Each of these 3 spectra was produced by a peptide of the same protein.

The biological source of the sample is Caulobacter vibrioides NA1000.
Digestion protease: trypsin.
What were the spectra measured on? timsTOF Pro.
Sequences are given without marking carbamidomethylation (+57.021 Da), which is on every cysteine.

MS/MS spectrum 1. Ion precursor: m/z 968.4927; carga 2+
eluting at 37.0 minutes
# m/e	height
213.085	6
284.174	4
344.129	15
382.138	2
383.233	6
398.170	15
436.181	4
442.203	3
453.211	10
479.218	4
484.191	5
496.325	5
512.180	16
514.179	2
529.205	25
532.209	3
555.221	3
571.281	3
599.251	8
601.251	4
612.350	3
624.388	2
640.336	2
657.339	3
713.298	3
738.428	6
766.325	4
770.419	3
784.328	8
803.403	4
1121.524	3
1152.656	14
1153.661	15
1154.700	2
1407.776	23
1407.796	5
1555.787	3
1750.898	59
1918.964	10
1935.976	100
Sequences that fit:
#1 ANPDMPSAPFAVNQIVHK (99%)
Fragment assignments: {"y2": 284.174, "y3": 383.233, "y4": 496.325, "y5": 624.388, "y6": 738.428, "y10": 1152.656, "y11(2+)": 612.350, "y13": 1407.776, "y16": 1750.898, "b4": 398.170, "b5": 529.205, "b7": 713.298, "b8": 784.328, "b5-NH3": 512.180, "b8-H2O": 766.325, "p": 1935.976, "int. PDM": 344.129, "int. PDMPSA": 599.251, "int. PFAVNQ": 657.339, "y10 M+1": 1153.661}

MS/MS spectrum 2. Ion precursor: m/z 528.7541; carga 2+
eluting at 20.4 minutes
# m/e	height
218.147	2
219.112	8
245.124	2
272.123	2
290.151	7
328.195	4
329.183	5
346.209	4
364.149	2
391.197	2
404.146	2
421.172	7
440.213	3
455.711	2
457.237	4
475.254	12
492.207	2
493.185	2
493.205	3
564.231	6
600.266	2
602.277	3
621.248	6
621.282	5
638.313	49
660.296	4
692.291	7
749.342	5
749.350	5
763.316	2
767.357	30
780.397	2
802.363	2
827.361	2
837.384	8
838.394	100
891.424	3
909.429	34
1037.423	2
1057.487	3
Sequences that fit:
#1 FAAEYEQAK (99%)
Fragment assignments: {"y2": 218.147, "y3": 346.209, "y4": 475.254, "y5": 638.313, "y6": 767.357, "y7": 838.394, "y8": 909.429, "b2": 219.112, "b3": 290.151, "y3-H2O": 328.195, "y3-NH3": 329.183, "y4-H2O": 457.237, "y5-NH3": 621.282, "y6-H2O": 749.350, "y8-H2O": 891.424, "int. AAE": 272.123, "int. AEY": 364.149, "int. YEQ": 421.172, "int. YEQA": 492.207}

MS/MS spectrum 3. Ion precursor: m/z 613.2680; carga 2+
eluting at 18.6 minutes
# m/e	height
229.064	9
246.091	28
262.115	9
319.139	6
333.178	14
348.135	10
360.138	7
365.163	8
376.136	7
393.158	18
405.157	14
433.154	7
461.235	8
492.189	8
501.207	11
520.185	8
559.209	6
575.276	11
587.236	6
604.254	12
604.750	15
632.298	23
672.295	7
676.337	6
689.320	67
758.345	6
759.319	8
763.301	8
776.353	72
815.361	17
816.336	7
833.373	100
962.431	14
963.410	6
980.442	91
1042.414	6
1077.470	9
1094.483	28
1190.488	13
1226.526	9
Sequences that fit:
#1 MNFGSGGNQDAK (99%)
Fragment assignments: {"y3": 333.178, "y4": 461.235, "y5": 575.276, "y6": 632.298, "y7": 689.320, "y8": 776.353, "y9": 833.373, "y10": 980.442, "y11": 1094.483, "b2": 246.091, "b3": 393.158, "y7-NH3": 672.295, "y8-H2O": 758.345, "y8-NH3": 759.319, "y9-H2O": 815.361, "y10-H2O": 962.431, "y10-NH3": 963.410, "b2-NH3": 229.064, "b3-NH3": 376.136, "b4-NH3": 433.154, "b5-NH3": 520.185, "a3": 365.163, "p-NH3(2+)": 604.750, "int. NFG": 319.139}

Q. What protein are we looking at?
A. Nitropropane dioxygenase/trans-enoyl-CoA reductase family protein (CCNA_02457, A0A0H3CC55).

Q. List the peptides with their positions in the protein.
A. ANPDMPSAPFAVNQIVHK (69-86), MNFGSGGNQDAK (268-279), FAAEYEQAK (307-315).

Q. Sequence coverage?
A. 39 of 335 residues; coverage 12%.